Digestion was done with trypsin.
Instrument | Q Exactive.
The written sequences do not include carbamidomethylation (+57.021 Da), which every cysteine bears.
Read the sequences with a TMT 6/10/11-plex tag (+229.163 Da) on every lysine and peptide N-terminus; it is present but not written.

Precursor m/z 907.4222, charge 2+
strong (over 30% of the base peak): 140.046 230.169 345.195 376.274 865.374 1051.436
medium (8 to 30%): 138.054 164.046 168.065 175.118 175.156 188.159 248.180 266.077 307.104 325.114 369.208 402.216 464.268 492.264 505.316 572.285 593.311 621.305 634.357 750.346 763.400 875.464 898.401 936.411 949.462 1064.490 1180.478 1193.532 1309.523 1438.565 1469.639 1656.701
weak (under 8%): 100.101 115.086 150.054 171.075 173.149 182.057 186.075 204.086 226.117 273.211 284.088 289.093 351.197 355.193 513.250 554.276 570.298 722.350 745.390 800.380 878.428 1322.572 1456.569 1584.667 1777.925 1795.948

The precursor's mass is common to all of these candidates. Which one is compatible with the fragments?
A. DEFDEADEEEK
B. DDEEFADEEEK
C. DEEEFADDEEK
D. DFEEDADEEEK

D, namely DFEEDADEEEK.

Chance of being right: 0.99
Labelled peaks: whole tag = 230.17; b1 = 345.20; y1 = 376.27; a2 = 464.27; b2 = 492.26; y2 = 505.32; a3 = 593.31; b3 = 621.31; y3 = 634.36; a4 = 722.35; y4-H2O = 745.39; b4 = 750.35; y4 = 763.40; b5 = 865.37; y5 = 878.43; b6 = 936.41; y6 = 949.46; b7 = 1051.44; y7 = 1064.49; b8 = 1180.48; y8 = 1193.53; b9 = 1309.52; y9 = 1322.57; b10 = 1438.57; y10 = 1469.64